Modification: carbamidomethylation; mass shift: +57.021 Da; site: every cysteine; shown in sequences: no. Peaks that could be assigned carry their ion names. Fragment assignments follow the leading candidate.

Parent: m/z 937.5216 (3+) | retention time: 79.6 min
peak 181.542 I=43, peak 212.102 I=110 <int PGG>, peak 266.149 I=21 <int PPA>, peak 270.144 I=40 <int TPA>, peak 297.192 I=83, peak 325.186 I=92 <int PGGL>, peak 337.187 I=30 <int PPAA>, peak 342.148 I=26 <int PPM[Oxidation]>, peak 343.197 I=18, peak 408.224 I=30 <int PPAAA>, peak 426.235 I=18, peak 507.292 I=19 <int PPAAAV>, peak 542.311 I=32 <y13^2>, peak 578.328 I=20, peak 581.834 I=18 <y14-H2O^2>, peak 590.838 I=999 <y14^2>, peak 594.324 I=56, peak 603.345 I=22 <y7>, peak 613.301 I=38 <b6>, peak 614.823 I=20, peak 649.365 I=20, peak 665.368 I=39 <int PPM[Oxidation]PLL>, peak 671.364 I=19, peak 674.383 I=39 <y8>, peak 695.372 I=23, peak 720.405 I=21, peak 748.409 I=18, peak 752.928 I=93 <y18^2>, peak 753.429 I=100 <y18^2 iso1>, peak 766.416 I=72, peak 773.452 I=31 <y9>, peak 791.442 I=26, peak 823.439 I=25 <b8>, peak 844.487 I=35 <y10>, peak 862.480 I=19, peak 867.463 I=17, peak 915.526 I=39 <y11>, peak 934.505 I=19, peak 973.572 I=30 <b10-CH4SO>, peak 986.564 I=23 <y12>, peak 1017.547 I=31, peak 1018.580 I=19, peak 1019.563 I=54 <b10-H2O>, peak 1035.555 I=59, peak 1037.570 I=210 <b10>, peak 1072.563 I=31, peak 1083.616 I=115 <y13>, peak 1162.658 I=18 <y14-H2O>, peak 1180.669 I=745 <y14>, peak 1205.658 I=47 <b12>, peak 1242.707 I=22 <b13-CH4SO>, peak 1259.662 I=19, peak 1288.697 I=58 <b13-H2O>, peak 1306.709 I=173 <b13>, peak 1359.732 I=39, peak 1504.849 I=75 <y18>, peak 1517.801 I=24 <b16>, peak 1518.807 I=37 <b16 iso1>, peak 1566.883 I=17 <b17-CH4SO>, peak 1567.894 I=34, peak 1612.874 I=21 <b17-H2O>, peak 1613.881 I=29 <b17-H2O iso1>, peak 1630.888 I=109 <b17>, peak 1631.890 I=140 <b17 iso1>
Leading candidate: AVTPPM[Oxidation]PLLTPATPGGLPPAAAVAAAAATAK (confidence 90%)
Mods: oxidation on M6; Calculated monoisotopic mass: 2809.5412 Da; Mass error: +0.6 ppm; Explained intensity: 84%; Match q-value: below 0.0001; From protein: Poly(U)-binding-splicing factor PUF60 (PUF60, Q9UHX1); Protein positions: 302-332; Taxon: Homo sapiens

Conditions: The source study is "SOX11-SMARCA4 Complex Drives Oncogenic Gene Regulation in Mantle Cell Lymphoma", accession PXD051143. Biological source: Homo sapiens. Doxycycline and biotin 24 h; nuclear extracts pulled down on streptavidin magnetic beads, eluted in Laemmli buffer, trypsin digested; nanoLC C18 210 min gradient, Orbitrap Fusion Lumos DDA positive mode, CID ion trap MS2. Conditions of this sample: strain: JVM2; material: nuclear protein extract; genotype: BioID2 only (control); treatment: doxycycline 0.1 ug/mL and biotin 50 uM; time: 24 h; extract: streptavidin pull-down of biotinylated proteins. Proteins were proteolysed with trypsin. Acquired on Orbitrap Fusion Lumos with HCD.